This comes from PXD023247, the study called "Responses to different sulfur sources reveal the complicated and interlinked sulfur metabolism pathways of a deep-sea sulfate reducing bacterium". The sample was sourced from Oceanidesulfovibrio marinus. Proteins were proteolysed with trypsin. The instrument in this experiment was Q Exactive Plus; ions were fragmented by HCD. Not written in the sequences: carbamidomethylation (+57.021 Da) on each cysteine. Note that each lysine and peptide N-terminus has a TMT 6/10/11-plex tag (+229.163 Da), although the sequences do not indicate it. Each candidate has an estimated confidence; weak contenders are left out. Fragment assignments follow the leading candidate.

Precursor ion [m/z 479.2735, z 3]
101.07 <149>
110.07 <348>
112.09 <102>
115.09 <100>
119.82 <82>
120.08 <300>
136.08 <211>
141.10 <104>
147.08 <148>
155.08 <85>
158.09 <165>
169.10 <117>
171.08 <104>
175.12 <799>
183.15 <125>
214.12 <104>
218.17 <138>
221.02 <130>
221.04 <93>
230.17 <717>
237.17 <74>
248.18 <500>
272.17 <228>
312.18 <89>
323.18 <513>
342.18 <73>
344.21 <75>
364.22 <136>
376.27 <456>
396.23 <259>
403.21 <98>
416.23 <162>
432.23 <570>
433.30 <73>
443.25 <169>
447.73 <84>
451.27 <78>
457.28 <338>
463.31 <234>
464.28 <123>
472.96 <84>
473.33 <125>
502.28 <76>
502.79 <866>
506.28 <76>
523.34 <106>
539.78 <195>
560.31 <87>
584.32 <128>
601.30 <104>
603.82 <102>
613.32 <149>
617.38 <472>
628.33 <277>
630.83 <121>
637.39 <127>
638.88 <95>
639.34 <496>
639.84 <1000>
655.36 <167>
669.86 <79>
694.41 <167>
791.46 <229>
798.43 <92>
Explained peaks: 112.09 imm(R-NH3), 120.08 imm(F), 230.17 intact tag, 323.18 b4++, 376.27 y1+, 396.23 y6++, 432.23 b2+, 502.79 y8++, 523.34 y2+, 560.31 y9++, 628.33 b4-NH3+, 637.39 y4+, 694.41 y5+, 791.46 y6+
Rank 1: SDGRPGGGFK, very strong
Theoretical neutral mass: 1434.7985 Da | Precursor error: +0.1 ppm | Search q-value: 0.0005